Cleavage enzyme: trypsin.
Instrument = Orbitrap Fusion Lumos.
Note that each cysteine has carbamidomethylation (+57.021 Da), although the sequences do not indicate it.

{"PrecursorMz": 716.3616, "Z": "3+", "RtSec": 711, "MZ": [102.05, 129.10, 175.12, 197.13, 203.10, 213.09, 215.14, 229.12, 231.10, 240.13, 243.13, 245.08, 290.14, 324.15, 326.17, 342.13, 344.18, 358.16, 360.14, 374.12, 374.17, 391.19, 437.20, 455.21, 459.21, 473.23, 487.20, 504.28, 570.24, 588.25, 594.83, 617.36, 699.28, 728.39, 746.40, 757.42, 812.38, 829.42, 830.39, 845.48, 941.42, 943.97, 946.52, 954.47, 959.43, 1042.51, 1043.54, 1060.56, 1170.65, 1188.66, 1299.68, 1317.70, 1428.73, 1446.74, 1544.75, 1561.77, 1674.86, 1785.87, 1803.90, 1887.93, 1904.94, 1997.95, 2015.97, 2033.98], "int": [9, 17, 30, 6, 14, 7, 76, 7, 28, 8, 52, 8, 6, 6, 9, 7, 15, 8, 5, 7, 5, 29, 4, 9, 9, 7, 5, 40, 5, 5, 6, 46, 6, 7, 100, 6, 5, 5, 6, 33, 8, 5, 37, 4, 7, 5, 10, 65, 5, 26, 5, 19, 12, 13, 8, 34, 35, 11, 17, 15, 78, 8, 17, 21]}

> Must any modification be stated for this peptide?
No, none to report.

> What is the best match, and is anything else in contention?
- LETELDEEKNTVELLTDR: 99%

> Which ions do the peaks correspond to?
102.05 imm E, 175.12 y1, 203.10 int(ET-CO), 213.09 int(ET-H2O), 215.14 a2, 229.12 int(LD), 231.10 int(ET), 243.13 b2, 245.08 int(DE), 290.14 y2, 326.17 b3-H2O, 342.13 int(ETE-H2O), 344.18 b3, 358.16 int(ELD), 360.14 int(ETE), 374.12 int(DEE), 374.17 y3-NH3, 391.19 y3, 455.21 b4-H2O, 459.21 int(TELD), 473.23 b4, 487.20 int(ELDE), 504.28 y4, 594.83 y10 2+, 617.36 y5, 728.39 y6-H2O, 746.40 y6, 829.42 y14-NH3 2+, 845.48 y7, 941.42 b8-H2O, 943.97 y16-H2O 2+, 946.52 y8, 959.43 b8, 1043.54 y9-NH3, 1060.56 y9, 1170.65 y10-H2O, 1188.66 y10, 1299.68 y11-H2O, 1317.70 y11, 1428.73 y12-H2O, 1446.74 y12, 1544.75 y13-NH3, 1561.77 y13, 1674.86 y14, 1785.87 y15-H2O, 1803.90 y15, 1887.93 y16-NH3, 1904.94 y16, 2015.97 y17-H2O, 2033.98 y17

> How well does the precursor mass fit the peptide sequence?
Error in ppm: -0.5 (calculated m/z 716.3620).

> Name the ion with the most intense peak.
m/z 746.40 = y6; the last 6 residues (ELLTDR), charge 1+.

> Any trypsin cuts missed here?
1 missed, following K9.